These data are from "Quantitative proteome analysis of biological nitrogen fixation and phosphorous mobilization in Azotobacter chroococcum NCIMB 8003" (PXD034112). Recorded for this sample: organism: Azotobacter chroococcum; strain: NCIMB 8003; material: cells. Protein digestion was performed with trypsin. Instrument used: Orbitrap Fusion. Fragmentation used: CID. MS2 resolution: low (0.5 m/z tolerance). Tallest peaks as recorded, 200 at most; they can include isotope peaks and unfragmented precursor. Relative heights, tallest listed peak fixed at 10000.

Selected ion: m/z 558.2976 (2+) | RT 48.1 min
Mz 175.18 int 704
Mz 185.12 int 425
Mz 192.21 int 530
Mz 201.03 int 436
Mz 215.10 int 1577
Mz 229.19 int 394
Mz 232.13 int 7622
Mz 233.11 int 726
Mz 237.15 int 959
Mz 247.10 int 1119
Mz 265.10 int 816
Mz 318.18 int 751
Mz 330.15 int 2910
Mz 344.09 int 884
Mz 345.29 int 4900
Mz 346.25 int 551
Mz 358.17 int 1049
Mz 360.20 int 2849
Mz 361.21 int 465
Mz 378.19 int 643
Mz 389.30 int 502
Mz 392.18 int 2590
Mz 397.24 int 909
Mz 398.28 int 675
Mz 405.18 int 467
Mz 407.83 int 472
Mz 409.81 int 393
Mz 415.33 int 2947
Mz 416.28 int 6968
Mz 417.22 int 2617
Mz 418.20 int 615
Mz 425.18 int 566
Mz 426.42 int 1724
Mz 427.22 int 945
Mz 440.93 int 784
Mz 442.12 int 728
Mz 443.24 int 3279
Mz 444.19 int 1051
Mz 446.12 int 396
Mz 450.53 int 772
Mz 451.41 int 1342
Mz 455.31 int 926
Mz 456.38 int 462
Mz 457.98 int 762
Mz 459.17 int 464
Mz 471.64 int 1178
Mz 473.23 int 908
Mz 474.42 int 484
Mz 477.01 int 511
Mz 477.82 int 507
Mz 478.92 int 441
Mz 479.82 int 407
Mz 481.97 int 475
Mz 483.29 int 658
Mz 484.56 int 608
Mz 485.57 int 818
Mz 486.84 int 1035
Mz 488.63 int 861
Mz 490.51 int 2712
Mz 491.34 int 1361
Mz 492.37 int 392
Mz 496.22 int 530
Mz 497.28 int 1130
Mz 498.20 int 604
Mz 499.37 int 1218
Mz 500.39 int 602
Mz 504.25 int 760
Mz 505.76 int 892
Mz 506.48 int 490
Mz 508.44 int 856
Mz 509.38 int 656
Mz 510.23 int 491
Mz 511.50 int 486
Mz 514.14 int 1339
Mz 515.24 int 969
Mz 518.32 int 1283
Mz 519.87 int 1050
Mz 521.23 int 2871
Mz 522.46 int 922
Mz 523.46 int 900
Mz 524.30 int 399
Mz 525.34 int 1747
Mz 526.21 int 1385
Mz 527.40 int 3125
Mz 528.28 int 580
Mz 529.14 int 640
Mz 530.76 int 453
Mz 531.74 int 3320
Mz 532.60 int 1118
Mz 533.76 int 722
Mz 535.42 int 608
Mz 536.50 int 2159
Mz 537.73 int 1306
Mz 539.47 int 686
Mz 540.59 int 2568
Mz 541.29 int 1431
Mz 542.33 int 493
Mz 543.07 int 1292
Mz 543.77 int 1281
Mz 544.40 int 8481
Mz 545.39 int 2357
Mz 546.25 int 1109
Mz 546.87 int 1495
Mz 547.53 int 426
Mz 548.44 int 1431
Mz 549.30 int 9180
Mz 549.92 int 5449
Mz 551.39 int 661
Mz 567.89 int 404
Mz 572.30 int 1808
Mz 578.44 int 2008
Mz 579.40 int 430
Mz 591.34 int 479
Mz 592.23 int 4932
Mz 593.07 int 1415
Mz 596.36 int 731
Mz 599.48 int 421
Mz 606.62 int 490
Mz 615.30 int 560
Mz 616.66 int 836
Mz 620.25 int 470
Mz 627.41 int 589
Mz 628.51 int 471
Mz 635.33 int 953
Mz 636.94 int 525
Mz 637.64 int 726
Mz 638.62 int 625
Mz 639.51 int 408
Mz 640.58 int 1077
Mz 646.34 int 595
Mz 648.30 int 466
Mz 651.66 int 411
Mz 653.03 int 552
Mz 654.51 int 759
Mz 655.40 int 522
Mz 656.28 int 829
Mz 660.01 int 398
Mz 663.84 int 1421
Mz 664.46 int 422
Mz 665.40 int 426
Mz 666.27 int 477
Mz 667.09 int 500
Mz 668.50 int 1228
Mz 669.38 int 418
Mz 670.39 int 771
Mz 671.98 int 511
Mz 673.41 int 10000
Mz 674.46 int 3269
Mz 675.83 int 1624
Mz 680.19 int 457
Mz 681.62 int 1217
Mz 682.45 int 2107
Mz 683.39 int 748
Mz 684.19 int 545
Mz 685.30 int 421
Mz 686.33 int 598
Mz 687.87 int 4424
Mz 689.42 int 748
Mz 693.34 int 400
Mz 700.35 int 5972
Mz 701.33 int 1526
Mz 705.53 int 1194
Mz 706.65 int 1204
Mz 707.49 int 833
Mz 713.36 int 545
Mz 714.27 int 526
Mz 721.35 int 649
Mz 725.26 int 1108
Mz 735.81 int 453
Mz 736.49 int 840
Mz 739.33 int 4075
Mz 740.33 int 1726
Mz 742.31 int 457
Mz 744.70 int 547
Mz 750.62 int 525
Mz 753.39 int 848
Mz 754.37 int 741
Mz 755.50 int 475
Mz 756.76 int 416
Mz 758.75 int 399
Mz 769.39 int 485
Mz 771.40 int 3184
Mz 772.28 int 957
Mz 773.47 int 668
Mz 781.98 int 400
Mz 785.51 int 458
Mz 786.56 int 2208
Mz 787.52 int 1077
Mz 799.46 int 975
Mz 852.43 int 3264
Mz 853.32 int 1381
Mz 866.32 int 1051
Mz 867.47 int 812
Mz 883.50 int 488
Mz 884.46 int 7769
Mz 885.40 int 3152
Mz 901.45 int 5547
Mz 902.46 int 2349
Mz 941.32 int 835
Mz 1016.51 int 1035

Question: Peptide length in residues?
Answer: Number of residues: 10.

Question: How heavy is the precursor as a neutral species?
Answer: Computed: 1114.581 Da. Method: (m/z − 1.00728) × 2.

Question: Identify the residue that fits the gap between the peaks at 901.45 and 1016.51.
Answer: Observed 115.06, residue mass 115.03, matched to aspartate (D).

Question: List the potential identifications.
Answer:
1. VDDLEQAIGR (0.99)

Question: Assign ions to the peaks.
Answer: y6 at 673.41 | parent-18^2+ at 549.30 | y5 at 544.40 | b8 at 884.46 | y2 at 232.13 | y4 at 416.28 | b6 at 700.35 | y8 at 901.45 | y3 at 345.29 | b4 at 443.24 | y6 iso1 at 674.46 | b7 at 771.40 | b8 iso1 at 885.40 | b3 at 330.15 | y4 iso1 at 417.22 | y5 iso1 at 545.39 | y8 iso1 at 902.46 | y7 at 786.56 | b5 at 572.30 | b2 at 215.10 | b6 iso1 at 701.33 | y8^2+ at 451.41 | y7 iso1 at 787.52 | b4 iso1 at 444.19 | y9 at 1016.51 | b7 iso1 at 772.28 | b7-18 at 753.39 | y1 at 175.18 | b4-18 at 425.18 | y8-18 at 883.50

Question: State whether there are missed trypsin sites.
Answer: Missed sites: 0.

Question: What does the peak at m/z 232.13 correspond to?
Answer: m/z 232.13 is identified as y2, representing the last 2 residues (GR), charge 1+.

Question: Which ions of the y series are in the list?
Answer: y1, y2, y3, y4, y5, y6, y7, y8 and y9.